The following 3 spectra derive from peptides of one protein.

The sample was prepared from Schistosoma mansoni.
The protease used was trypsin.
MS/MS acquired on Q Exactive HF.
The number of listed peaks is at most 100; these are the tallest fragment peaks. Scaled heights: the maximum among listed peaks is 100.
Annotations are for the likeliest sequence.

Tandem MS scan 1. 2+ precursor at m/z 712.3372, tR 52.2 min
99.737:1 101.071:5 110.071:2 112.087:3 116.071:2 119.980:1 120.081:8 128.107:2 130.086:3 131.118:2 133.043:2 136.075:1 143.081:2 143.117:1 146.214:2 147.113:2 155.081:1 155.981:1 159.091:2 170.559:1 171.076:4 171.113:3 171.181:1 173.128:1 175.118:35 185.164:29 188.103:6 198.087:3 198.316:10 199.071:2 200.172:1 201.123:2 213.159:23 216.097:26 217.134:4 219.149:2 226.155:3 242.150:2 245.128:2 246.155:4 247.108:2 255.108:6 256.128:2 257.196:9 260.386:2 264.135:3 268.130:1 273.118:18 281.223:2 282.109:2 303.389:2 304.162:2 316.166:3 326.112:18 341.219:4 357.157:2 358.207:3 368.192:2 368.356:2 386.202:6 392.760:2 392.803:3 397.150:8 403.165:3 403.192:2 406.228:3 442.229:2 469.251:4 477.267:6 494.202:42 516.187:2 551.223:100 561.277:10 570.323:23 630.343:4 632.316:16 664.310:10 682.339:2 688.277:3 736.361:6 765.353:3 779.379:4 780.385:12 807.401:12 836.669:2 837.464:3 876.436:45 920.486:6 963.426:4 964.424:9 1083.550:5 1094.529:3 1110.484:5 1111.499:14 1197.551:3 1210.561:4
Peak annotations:
y1: 175.12
y2: 326.11
y3: 397.15
y4: 494.20
y5: 551.22
y6: 664.31
y7: 765.35
b2: 216.10
b3: 273.12
b4: 386.20
b2-H2O: 198.09
b2-NH3: 199.07
b3-H2O: 255.11
b4-H2O: 368.19
a2: 188.10
a4: 358.21
internal-GI-CO: 143.12
internal-GP: 155.08
internal-GI: 171.11
Imm-R-NH3: 112.09
Imm-C(cam): 133.04
Candidate peptides:
1. NTGIIC[Carbamidomethyl]TIGPAC[Trioxidation]R (0.90)

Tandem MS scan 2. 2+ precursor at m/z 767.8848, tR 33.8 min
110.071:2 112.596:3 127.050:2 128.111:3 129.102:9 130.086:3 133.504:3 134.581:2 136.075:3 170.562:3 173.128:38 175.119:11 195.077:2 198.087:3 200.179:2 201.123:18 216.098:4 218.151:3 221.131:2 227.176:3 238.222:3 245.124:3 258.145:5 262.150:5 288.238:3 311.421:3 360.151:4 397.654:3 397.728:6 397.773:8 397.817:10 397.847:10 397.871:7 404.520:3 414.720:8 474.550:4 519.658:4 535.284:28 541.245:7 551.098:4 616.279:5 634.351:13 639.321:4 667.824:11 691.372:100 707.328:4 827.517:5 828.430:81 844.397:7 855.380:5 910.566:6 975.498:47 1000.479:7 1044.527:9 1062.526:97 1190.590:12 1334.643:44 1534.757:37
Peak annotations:
y1: 175.12
y2: 262.15
y5: 535.28
y6: 634.35
y7: 691.37
y8: 828.43
y8^2+: 414.72
y9: 975.50
y10: 1062.53
y11: 1190.59
y13: 1334.64
y13^2+: 667.82
b2: 201.12
b3: 258.15
b7: 707.33
b8: 844.40
b10: 1000.48
y2-NH3: 245.12
y10-H2O: 1044.53
a2: 173.13
p: 1534.76
internal-SQ-H2O: 198.09
internal-SQ: 216.10
internal-GSQS: 360.15
Imm-H: 110.07
Candidate peptides:
1. SIGSQSFHGVSSVSR (0.99)

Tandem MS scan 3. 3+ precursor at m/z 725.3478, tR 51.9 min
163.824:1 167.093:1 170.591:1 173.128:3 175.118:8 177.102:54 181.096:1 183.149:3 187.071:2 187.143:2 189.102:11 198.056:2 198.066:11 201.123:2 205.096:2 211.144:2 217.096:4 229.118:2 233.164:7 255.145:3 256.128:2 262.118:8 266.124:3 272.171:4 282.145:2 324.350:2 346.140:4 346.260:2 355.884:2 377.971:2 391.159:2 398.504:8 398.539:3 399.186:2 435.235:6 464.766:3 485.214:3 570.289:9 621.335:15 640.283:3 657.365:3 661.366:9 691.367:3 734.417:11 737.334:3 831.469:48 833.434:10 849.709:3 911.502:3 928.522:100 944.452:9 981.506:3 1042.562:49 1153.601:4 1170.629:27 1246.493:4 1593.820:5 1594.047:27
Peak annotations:
y1: 175.12
y2: 272.17
y3: 435.24
y5: 621.34
y6: 734.42
y7: 831.47
y8: 928.52
y8^2+: 464.77
y9: 1042.56
y10: 1170.63
b1: 205.10
b2: 262.12
b3: 391.16
y2-NH3: 255.15
y8-NH3: 911.50
y10-NH3: 1153.60
a1: 177.10
internal-LS-CO: 173.13
internal-PL-CO: 183.15
internal-GE: 187.07
internal-LS: 201.12
internal-PL: 211.14
internal-HQ: 266.12
internal-SPYH: 485.21
internal-PYHQN: 640.28
internal-PYHQNP: 737.33
Candidate peptides:
1. [Carbamidomethyl]-FGEESPYHQNPPLSVYPR (0.90)

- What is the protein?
  Pyruvate kinase (A0A3Q0KH21).

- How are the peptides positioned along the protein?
  SIGSQSFHGVSSVSR (7-21), FGEESPYHQNPPLSVYPR (22-39), NTGIICTIGPACR (59-71).

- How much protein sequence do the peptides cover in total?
  8% of the protein: 46 of 561 residues.